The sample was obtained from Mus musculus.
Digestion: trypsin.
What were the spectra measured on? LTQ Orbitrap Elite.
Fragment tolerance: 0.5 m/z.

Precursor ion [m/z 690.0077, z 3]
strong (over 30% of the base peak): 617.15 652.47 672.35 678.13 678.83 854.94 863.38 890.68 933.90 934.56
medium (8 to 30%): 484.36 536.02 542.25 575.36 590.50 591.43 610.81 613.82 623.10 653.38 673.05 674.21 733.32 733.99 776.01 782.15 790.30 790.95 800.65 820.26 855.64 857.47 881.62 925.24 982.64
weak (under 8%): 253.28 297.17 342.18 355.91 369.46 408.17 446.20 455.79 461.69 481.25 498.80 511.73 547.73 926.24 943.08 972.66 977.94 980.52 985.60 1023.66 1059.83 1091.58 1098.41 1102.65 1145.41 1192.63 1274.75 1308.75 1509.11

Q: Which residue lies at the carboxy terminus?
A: That is arginine (R).

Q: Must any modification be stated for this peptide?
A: Yes, list a heavy SILAC label on R20.

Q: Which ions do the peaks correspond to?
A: y9 980.52 | y14^2+ 733.32 | y15^2+ +N 790.30 | y16^2+ +E 854.94 | y17^2+ +A 890.68 | y18^2+ +S 933.90 | y18^3+ 623.10 | y19^3+ +S 652.47 | b14^2+ 673.05 | y17-H2O^2+ 881.62 | y18-H2O^2+ 925.24 | b4-H2O 342.18 | b11-H2O^2+ 536.02

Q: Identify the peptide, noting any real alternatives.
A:
1. NSSAENSVVSLAGQAPHFSR(+10.01) 99%

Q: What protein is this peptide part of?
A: Coiled-coil domain-containing protein 141 (Ccdc141, E9Q8Q6), residues 1395 to 1414.

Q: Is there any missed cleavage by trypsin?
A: The peptide contains none.

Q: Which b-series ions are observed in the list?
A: b14.